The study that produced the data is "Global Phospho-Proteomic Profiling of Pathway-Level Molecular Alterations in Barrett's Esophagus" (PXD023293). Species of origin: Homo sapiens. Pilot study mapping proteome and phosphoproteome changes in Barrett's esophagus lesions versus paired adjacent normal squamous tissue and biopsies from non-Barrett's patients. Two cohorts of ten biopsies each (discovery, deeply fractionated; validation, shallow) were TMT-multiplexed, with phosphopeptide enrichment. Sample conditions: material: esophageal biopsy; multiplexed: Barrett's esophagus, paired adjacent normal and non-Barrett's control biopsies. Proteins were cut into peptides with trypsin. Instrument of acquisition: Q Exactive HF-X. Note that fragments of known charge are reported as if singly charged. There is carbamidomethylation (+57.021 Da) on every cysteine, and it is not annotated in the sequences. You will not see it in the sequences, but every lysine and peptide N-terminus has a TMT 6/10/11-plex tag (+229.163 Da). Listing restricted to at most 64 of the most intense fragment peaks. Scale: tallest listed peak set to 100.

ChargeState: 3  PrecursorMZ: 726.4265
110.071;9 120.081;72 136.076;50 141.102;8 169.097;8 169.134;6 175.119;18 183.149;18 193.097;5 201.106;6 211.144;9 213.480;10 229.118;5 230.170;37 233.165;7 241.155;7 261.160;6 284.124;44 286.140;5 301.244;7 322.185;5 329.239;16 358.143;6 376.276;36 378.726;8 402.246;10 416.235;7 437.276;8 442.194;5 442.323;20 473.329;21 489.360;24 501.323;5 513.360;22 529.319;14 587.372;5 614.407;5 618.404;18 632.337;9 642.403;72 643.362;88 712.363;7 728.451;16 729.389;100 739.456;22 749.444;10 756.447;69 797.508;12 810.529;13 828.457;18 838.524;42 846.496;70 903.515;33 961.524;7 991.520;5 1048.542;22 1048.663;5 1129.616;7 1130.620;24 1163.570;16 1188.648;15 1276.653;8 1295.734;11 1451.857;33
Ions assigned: 230.170 [whole tag] | 284.124 [internal-PAD] | 301.244 [a1] | 329.239 [b1] | 358.143 [internal-PME] | 376.276 [y1] | 442.323 [b2] | 489.360 [y2] | 513.360 [b3] | 614.407 [a4] | 618.404 [y3] | 642.403 [b4] | 739.456 [b5] | 749.444 [y4] | 810.529 [a6] | 838.524 [b6] | 846.496 [y5] | 961.524 [y6] | 1048.663 [b8] | 1129.616 [y8]
Best candidate: VLAEPVPLPADPMELK
Probability correct: 99%
Competing matches: none in contention
Modifications: only the fixed ones; Monoisotopic mass: 2176.2583 Da; Error: -0.3 ppm; Cleavages seen: 13 of 15; Protein's organism: Homo sapiens; Order not shown by the fragments: P7-L8, P9-A10